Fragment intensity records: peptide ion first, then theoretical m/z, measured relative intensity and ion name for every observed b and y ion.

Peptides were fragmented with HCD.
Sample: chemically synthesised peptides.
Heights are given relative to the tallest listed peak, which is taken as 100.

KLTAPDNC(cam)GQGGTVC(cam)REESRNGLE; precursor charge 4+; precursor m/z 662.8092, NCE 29
148.060	14	y1
242.186	4	b2
261.145	2	y2
343.234	5	b3
370.701	3	b7++
414.271	17	b4
450.716	4	b8++
479.227	3	b9++
543.256	1	b10++
571.767	2	b11++
625.283	8	y10++
626.351	10	b6
636.948	2	y17+++
674.817	6	y11++
675.342	7	y6
725.341	6	y12++
745.655	9	y20+++
753.852	18	y13++
769.334	3	y21+++
782.363	100	y14++
804.385	2	y7
834.392	2	b23+++
846.392	21	y15++
874.903	32	y16++
900.424	3	b8
954.918	3	y17++
957.446	4	b9
1011.939	2	y18++

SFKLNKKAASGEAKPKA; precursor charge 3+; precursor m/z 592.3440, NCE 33
218.150	11	y2
235.108	31	b2
315.203	95	y3
423.763	37	b7++
459.282	66	b8++
465.256	16	y10++
476.287	29	b4
494.801	63	b9++
529.304	23	y11++
538.317	31	b10++
593.351	16	y12++
631.349	35	b12++
643.377	16	y6
650.373	40	y13++
666.867	21	b13++
700.399	37	y7
706.915	97	y14++
718.425	13	b6
730.915	56	b14++
770.962	100	y15++
787.431	56	y8
858.468	61	y9
929.505	63	y10
1057.600	16	y11

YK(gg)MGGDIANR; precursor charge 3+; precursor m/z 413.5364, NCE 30
136.074	12	imm. Y
175.119	13	y1
180.603	1	y3++
237.145	3	y4++
289.162	20	y2
360.199	100	y3
383.663	2	b6++
406.208	12	b2
417.200	1	y8++
473.283	16	y4
537.249	8	b3
588.310	3	y5
594.270	2	b4
645.331	3	y6
651.292	3	b5
702.353	8	y7
766.319	17	b6
833.393	2	y8
879.403	1	b7

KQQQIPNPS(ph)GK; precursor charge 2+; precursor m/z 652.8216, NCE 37
147.113	48	y1
204.134	31	y2
257.161	46	b2
513.278	33	b4
626.362	94	b5
837.458	100	b7

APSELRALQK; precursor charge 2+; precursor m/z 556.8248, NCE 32
147.113	17	y1
169.097	13	b2
256.129	4	b3
275.171	6	y2
364.742	1	y6++
385.172	3	b4
388.255	2	y3
419.743	2	b8++
429.264	1	y7++
459.293	2	y4
472.780	9	y8++
483.772	7	b9++
521.306	100	y9++
615.394	5	y5
654.357	3	b6
725.394	3	b7
728.478	9	y6
838.478	15	b8
857.520	7	y7
944.552	34	y8
966.537	16	b9
1041.605	4	y9